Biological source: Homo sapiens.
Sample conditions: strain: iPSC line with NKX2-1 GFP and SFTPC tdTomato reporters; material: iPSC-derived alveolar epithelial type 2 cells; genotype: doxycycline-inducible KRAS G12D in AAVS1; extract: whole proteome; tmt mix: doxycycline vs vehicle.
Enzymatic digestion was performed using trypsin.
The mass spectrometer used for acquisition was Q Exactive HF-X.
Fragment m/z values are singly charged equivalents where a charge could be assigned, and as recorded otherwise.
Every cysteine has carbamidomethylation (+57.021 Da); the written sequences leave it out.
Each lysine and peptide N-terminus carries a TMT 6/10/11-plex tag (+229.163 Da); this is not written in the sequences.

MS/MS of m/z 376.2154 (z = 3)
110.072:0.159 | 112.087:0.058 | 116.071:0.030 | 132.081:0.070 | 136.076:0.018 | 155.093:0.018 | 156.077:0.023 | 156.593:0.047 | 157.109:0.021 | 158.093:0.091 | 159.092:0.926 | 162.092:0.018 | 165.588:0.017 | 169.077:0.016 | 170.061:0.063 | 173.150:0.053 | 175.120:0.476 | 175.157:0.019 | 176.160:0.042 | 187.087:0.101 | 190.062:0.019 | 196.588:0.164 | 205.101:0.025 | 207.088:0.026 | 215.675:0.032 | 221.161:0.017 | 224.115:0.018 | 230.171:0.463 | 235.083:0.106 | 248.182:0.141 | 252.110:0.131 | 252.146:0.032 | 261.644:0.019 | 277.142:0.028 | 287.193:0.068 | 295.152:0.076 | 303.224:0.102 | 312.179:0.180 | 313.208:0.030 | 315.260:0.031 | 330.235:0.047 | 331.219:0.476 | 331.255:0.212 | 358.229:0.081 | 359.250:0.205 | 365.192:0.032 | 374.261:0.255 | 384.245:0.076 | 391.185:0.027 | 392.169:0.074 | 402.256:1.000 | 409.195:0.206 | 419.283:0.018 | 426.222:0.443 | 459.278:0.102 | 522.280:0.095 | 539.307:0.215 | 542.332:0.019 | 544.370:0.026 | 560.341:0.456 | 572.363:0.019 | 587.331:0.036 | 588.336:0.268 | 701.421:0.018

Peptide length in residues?
7 residues in total.

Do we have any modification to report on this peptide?
No.

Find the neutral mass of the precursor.
Result 1125.624 Da; calc: (m/z − 1.00728) × 3.

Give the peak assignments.
175.120 is y1; 312.179 is y2; 156.593 is y2++; 426.222 is y3; 539.307 is y4; 331.219 is b1; 402.256 is b2; 588.336 is b3; 701.421 is b4; 157.109 is y1-H2O; 158.093 is y1-NH3; 295.152 is y2-NH3; 409.195 is y3-NH3; 205.101 is y3-NH3++; 522.280 is y4-NH3; 261.644 is y4-NH3++; 384.245 is b2-H2O; 303.224 is a1; 374.261 is a2; 560.341 is a3; 224.115 is int NH-CO; 252.110 is int NH; 365.192 is int LNH; 110.072 is imm H; 112.087 is imm R-NH3; 159.092 is imm W; 230.171 is tag ion

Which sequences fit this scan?
#1 TAWLNHR, probability 98%

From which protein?
SH3 domain-binding protein 4 (SH3BP4, Q9P0V3), residues 285 to 291.

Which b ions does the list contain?
b1, b2, b3 and b4.

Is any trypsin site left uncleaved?
It has none.